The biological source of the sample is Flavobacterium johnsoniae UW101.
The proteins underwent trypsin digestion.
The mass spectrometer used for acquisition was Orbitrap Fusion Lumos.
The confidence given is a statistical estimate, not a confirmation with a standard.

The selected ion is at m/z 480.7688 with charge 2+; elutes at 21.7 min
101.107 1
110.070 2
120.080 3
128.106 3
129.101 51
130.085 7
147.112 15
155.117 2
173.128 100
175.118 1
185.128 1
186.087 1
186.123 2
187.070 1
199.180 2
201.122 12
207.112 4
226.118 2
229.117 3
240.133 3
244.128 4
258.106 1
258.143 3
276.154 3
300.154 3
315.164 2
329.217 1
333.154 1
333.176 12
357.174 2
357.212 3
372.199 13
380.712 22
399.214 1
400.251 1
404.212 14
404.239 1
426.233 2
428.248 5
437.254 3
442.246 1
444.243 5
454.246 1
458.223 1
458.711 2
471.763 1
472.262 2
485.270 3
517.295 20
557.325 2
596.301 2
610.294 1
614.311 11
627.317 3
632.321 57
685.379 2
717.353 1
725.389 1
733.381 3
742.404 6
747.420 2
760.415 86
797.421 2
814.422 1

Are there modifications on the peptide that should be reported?
No, none to report.

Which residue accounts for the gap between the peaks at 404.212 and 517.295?
The difference is 113.083, which corresponds to leucine or isoleucine (L/I), residue mass 113.084.

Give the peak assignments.
173.128 (a2) | 760.415 (y7) | 632.321 (y6) | 129.101 (y1-H2O) | 380.712 (y7²⁺) | 517.295 (y5) | 147.112 (y1) | 404.212 (y4) | 372.199 (y7-NH3²⁺) | 333.176 (y3) | 201.122 (b2) | 614.311 (y6-H2O) | 130.085 (y1-NH3) | 742.404 (y7-H2O) | 444.243 (b4) | 428.248 (y8-H2O²⁺) | 244.128 (internal KD) | 437.254 (y8²⁺) | 357.212 (internal IKD) | 229.117 (internal DL) | 276.154 (y2) | 300.154 (internal DLA) | 258.143 (y2-H2O) | 357.174 (internal DLAG) | 426.233 (b4-H2O) | 685.379 (b7) | 315.164 (y3-H2O) | 557.325 (b5) | 329.217 (b3) | 258.106 (internal AGE) | 187.070 (internal GE) | 101.107 (imm. K) | 185.128 (internal LA) | 814.422 (b8) | 471.763 (p-H2O²⁺)

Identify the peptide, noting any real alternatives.
SIKDLAGEK
Confidence in the match: near certain
Other candidates: nothing close